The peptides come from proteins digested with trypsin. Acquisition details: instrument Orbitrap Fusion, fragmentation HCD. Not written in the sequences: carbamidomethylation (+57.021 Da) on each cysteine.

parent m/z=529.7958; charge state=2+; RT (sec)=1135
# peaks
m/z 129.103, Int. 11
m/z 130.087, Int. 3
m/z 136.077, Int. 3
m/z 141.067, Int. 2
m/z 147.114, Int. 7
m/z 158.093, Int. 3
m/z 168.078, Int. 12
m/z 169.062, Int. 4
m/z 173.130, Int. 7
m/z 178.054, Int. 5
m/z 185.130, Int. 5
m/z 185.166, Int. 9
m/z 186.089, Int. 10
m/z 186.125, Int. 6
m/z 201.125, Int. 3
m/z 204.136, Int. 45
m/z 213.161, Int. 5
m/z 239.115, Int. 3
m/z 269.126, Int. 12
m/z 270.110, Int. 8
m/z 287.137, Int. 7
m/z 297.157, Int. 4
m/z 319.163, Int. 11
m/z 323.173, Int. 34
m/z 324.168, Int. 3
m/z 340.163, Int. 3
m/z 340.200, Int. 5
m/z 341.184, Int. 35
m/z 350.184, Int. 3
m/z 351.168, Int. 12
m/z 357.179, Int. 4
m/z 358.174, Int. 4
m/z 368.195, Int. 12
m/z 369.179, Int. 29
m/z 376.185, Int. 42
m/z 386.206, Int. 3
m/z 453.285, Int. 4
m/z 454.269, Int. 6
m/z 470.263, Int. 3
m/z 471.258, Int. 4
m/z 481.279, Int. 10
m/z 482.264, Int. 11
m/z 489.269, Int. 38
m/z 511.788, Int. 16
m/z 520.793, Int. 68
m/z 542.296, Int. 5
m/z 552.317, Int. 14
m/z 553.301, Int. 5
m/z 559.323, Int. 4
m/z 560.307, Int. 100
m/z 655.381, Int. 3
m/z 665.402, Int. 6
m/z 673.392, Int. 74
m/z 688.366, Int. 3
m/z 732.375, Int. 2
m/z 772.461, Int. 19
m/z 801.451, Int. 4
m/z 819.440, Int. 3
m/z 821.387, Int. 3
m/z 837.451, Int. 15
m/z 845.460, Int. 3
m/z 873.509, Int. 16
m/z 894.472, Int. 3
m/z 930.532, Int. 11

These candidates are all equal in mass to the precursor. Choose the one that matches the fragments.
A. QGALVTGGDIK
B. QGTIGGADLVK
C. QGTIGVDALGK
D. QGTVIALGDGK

Answer D: QGTVIALGDGK.

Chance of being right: 0.99
Assigned peaks:
mz,ion
560.31,y6
673.39,y7
520.79,p-H2O^2
204.14,y2
376.19,y4
489.27,y5
369.18,b4-NH3
772.46,y8
873.51,y9
837.45,b9-H2O
552.32,b6-H2O
168.08,b2-H2O
269.13,b3-H2O
368.20,b4-H2O
930.53,y10
129.10,y1-H2O
319.16,y3
482.26,b5-NH3
186.09,b2
481.28,b5-H2O
185.17,int. VI-CO
270.11,b3-NH3
147.11,y1
287.14,b3
173.13,int. TV-CO
186.13,y2-H2O
665.40,b7-H2O
542.30,y6-H2O
213.16,int. VI
185.13,int. IA
553.30,b6-NH3
169.06,b2-NH3
358.17,y4-H2O
357.18,int. ALGD
471.26,y5-H2O
158.09,a2
655.38,y7-H2O
894.47,b10-H2O
130.09,y1-NH3
386.21,b4
201.13,int. TV